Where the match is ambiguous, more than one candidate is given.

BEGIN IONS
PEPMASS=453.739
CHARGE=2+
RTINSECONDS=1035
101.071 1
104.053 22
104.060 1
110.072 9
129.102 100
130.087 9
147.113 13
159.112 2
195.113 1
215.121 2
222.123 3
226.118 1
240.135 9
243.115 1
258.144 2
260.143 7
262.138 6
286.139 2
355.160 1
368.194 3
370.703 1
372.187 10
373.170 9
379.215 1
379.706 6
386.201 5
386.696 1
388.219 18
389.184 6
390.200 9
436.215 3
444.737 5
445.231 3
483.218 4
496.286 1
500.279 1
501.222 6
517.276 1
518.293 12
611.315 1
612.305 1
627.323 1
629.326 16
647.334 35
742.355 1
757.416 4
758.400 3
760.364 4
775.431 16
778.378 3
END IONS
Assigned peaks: 147.11 is y1 +K, 262.14 is y2 +D, 390.20 is y3 +Q, 518.29 is y4 +K, 647.33 is y5 +E, 775.43 is y6 +K, 388.22 is y6^2, 260.14 is b2 +MK, 389.18 is b3 +E, 517.28 is b4 +K, 760.36 is b6 +QD, 129.10 is y1-H2O, 130.09 is y1-NH3, 372.19 is y3-H2O, 373.17 is y3-NH3, 500.28 is y4-H2O, 629.33 is y5-H2O, 757.42 is y6-H2O, 758.40 is y6-NH3, 379.22 is y6-H2O^2, 379.71 is y6-NH3^2, 243.12 is b2-NH3, 627.32 is b5-H2O, 742.36 is b6-H2O, 444.74 is precursor-H2O^2, 240.14 is int KE-H2O, 258.14 is int KE, 368.19 is int EKQ-H2O, 386.20 is int EKQ, 101.07 is imm. Q, 104.05 is imm. M
Proposed peptide: MKEKQDK (confident, 99%)
Monoisotopic mass: 905.4641 Da
Share of listed intensity explained: 88%
Backbone bonds with an ion: 6 of 6
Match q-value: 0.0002

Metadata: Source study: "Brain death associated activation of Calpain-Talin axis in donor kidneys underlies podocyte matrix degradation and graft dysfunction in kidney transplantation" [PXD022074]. The origin of the sample is Homo sapiens. The protease used was trypsin. Measurements were performed with Q Exactive HF as the instrument.